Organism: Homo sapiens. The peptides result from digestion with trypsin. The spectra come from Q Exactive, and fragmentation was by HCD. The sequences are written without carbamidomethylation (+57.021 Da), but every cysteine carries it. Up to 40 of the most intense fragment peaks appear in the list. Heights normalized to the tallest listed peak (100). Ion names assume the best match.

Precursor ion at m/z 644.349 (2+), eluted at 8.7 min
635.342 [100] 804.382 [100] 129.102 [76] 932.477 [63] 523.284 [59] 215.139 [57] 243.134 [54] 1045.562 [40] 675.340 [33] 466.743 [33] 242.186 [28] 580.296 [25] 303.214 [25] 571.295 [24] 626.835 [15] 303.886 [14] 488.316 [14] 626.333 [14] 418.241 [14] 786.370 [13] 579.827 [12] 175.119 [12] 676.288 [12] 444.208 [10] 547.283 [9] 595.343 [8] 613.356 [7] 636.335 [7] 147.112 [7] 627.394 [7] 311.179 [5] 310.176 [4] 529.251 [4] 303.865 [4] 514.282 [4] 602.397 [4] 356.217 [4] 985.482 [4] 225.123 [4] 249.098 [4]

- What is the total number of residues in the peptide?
  10 residues.

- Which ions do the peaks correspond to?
  147.112 (y(1)), 303.214 (y(2)), 418.241 (y(3)), 547.283 (y(4)), 675.340 (y(5)), 804.382 (y(6)), 932.477 (y(7)), 466.743 (y(7)++), 1045.562 (y(8)), 523.284 (y(8)++), 579.827 (y(9)++), 243.134 (b(2)), 356.217 (b(3)), 613.356 (b(5)), 985.482 (b(8)), 571.295 (b(9)++), 129.102 (y(1)-H2O), 786.370 (y(6)-H2O), 514.282 (y(8)-H2O++), 225.123 (b(2)-H2O), 595.343 (b(5)-H2O), 215.139 (a(2)), 635.342 (prec-H2O++), 242.186 (internal-LK)

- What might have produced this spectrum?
  EILKEQEN[Deamidated]RK (0.99)

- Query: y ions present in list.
  y1, y2, y3, y4, y5, y6, y7, y8 and y9.

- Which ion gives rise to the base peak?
  m/z 635.342 represents prec-H2O++, namely the whole peptide after loss of water.